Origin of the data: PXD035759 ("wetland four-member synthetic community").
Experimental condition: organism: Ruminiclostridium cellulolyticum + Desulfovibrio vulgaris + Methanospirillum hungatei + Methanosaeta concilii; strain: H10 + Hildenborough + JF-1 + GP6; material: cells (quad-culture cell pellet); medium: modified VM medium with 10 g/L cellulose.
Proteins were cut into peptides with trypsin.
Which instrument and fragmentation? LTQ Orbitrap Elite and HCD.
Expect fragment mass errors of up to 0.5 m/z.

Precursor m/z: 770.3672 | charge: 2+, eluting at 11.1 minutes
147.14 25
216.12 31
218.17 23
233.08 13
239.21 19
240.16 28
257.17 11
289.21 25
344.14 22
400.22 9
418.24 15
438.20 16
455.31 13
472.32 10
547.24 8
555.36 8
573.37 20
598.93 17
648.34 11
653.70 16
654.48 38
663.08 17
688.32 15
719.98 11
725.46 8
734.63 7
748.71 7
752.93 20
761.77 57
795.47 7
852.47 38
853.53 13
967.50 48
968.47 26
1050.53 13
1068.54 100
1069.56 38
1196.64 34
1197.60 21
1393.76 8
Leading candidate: TNQKTN[Deamidated]GFTEEAAK
Match probability: 99%
Next best: none close
Modifications: deamidation on N6 | Calculated monoisotopic mass: 1538.7213 Da | Mass error: -0.9 ppm | Backbone bonds with an ion: 13 of 13 | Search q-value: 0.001 | Protein: Uncharacterized protein (Ccel_0254, B8I561) | Species: Ruminiclostridium cellulolyticum | Neutral mass: 1538.720 Da | Order taken from the database: none
Fragment assignments: y1 = 147.14; b2 = 216.12; y2 = 218.17; y3 = 289.21; b3 = 344.14; y4-H2O = 400.22; y4 = 418.24; b4-NH3 = 455.31; b4 = 472.32; y5 = 547.24; b5-H2O = 555.36; b5 = 573.37; y11(2+) = 598.93; y6 = 648.34; y12(2+) = 663.08; b6 = 688.32; y13(2+) = 719.98; parent-H2O(2+) = 761.77; y7 = 795.47; y8 = 852.47; y8 isotope = 853.53; y9 = 967.50; y9 isotope = 968.47; y10-H2O = 1050.53; y10 = 1068.54; y10 isotope = 1069.56; y11 = 1196.64; y11 isotope = 1197.60; b13 = 1393.76